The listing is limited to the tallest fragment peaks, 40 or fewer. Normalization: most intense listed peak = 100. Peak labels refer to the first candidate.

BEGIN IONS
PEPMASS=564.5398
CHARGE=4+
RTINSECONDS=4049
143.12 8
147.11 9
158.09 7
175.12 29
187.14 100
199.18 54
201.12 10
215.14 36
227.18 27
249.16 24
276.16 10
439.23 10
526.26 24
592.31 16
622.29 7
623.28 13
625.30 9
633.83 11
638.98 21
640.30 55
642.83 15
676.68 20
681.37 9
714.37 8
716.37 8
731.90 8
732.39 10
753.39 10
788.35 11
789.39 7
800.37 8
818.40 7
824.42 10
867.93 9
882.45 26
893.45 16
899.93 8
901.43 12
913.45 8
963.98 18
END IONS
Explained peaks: 175.12 (y_1+ +R); 276.16 (y_2+ +T); 439.23 (y_3+ +Y); 526.26 (y_4+ +S); 640.30 (y_5+ +N); 753.39 (y_6+ +I); 824.42 (y_7+ +A); 592.31 (b_10++); 642.83 (b_11++ +T); 716.37 (b_12++ +F); 158.09 (y_1-NH3+); 622.29 (y_5-H2O+); 623.28 (y_5-NH3+); 633.83 (b_11-H2O++)
Sequences that fit:
#1 KLNIARDEQDTFAINSYTR (99%)
Mods: none; Theoretical neutral mass: 2254.1342 Da; Intensity explained: 32%; Bonds covered: 9 of 18; Precursor neutral mass: 2254.130 Da; Stretches of unproven order: K1-D10

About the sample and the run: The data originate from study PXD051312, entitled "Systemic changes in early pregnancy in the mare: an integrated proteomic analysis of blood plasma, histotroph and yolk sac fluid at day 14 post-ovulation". The sample originates from Equus caballus. Proteolysis: trypsin. Spectra were acquired by HCD fragmentation.